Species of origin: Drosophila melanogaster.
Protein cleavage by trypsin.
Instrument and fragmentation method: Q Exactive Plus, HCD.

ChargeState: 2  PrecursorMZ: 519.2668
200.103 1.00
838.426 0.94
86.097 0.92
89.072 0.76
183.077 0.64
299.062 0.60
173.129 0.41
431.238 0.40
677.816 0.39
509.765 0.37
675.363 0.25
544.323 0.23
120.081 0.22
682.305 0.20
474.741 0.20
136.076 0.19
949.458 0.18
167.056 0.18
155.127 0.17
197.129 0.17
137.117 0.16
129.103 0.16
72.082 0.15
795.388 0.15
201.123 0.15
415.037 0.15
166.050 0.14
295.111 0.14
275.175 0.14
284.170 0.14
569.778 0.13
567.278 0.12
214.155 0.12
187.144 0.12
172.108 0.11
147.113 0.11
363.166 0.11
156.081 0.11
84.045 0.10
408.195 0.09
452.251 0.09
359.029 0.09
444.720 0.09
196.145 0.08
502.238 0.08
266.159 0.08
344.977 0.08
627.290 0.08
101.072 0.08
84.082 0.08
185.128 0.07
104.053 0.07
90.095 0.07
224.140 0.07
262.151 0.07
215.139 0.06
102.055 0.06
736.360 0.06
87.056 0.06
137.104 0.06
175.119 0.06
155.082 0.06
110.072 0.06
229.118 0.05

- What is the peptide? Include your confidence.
  AQYMIFEK[Label:13C(6)15N(2)]
P(correct): 99%
Alternative assignments: none found

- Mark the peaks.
  84.045 [imm. E-H2O], 86.097 [imm. L/I], 101.072 [imm. Q], 102.055 [imm. E], 104.053 [imm. M], 120.081 [imm. F], 136.076 [imm. Y], 137.117 [y1-H2O], 155.127 [y1], 172.108 [a2], 183.077 [b2-NH3], 200.103 [b2], 266.159 [y2-H2O], 284.170 [y2], 295.111 [int(YM)], 363.166 [b3], 408.195 [int(YMI)], 431.238 [y3], 474.741 [y7-H2O²⁺], 544.323 [y4], 675.363 [y5], 838.426 [y6], 949.458 [y7-NH3]

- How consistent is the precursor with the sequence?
  Since the calculated m/z is 519.2644, the error works out to +4.6 ppm.

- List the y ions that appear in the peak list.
  y1, y2, y3, y4, y5 and y6.

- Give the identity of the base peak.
  The ion b2 accounts for m/z 200.103: the first 2 residues (AQ), charge 1+.